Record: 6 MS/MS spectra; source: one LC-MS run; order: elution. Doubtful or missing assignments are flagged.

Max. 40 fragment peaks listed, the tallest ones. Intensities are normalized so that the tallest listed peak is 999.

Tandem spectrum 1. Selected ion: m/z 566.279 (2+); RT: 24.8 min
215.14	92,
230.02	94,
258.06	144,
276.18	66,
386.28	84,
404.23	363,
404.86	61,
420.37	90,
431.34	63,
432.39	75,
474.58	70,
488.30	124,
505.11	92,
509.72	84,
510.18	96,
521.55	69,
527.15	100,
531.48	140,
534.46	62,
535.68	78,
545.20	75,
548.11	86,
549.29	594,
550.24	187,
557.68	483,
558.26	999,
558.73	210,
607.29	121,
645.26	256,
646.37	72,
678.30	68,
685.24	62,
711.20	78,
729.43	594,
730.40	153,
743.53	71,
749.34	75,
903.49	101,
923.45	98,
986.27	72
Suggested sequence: none found

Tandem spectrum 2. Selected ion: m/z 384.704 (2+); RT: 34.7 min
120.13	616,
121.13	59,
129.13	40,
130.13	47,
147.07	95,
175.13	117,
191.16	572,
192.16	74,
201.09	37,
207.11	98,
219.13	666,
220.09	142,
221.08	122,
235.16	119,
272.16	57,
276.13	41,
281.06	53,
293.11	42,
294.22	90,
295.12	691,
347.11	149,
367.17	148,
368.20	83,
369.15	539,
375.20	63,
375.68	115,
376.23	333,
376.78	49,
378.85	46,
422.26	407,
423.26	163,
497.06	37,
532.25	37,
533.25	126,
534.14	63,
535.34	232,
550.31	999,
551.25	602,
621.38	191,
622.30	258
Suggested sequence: FAQGAFK [0.85]
Annotation:
147.07: y_1
294.22: y_2
422.26: y_4
550.31: y_5
621.38: y_6
219.13: b_2
347.11: b_3
622.30: b_6
129.13: y_1-H2O
130.13: y_1-NH3
532.25: y_5-H2O
533.25: y_5-NH3
201.09: b_2-H2O
191.16: a_2
375.68: precursor-H2O 2+
423.26: y_4 iso1

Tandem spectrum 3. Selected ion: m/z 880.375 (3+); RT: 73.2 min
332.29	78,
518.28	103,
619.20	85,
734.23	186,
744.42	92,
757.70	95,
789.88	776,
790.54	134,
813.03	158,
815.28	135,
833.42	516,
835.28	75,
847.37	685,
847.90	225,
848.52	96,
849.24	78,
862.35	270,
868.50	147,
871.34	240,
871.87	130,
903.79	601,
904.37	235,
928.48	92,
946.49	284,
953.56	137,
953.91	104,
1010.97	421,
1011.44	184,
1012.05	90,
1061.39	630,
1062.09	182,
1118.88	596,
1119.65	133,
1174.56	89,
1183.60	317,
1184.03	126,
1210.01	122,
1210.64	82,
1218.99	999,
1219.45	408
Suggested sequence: AMAEDTDVIDGPNDEGEM(ox)FERPGK [0.90]
Annotation:
789.88: y_14 2+
847.37: y_15 2+
903.79: y_16 2+
953.56: y_17 2+
1010.97: y_18 2+
1118.88: y_20 2+
1183.60: y_21 2+
1219.45: y_22 2+
518.28: b_5
619.20: b_6
734.23: b_7
833.42: b_8
946.49: b_9
1174.56: y_21-H2O 2+
928.48: b_9-H2O
871.34: b_17-H2O 2+
1061.39: b_10 or y_19 2+

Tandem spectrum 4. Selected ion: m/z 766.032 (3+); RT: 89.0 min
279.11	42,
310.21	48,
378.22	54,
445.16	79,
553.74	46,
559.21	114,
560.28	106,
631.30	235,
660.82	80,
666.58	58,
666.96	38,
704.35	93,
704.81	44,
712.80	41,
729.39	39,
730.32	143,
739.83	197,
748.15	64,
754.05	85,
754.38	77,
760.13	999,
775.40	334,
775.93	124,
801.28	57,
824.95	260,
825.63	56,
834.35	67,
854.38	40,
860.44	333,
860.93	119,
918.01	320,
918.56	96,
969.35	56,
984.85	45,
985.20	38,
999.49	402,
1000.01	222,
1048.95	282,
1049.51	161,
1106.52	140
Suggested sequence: QAVYDAVAASTLHDNELGMYK [0.99]
Annotation:
310.21: y_2
854.38: y_7
969.35: y_8
1106.52: y_9
553.74: y_9 2+
704.35: y_12 2+
739.83: y_13 2+
775.40: y_14 2+
824.95: y_15 2+
860.44: y_16 2+
918.01: y_17 2+
999.49: y_18 2+
666.96: y_18 3+
1048.95: y_19 2+
559.21: b_5-H2O
631.30: b_6-NH3
729.39: b_7-H2O
730.32: b_7-NH3
712.80: b_14-H2O 2+
834.35: b_16-H2O 2+
985.20: b_19-H2O 2+
760.13: precursor-H2O 3+

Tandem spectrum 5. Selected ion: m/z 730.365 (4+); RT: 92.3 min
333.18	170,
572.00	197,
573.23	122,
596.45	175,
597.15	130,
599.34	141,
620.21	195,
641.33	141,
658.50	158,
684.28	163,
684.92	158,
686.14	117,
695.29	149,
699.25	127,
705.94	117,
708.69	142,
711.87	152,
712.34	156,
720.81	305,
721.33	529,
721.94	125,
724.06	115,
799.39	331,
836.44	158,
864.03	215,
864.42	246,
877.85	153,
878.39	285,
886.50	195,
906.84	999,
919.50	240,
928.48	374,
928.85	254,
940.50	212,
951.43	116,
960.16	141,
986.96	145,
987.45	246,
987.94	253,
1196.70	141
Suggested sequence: not identified

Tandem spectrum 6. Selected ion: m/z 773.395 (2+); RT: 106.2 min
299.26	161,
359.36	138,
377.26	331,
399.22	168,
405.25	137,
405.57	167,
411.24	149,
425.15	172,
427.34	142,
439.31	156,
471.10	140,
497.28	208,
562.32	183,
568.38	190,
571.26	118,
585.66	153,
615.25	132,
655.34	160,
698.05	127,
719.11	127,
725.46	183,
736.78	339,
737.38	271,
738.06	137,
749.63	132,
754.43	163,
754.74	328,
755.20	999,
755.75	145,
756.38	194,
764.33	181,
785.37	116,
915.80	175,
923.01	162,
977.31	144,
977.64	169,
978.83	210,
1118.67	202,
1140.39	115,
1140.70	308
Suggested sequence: no reliable match

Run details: The sample under study is from Prymnesium parvum. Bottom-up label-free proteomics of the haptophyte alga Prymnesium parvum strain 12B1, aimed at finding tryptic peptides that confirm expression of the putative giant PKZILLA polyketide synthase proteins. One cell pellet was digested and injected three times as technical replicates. The protease here was trypsin. Fragmentation by CID; spectra measured on Orbitrap Fusion. Fragments were measured at unit resolution, so match them within 0.5 m/z.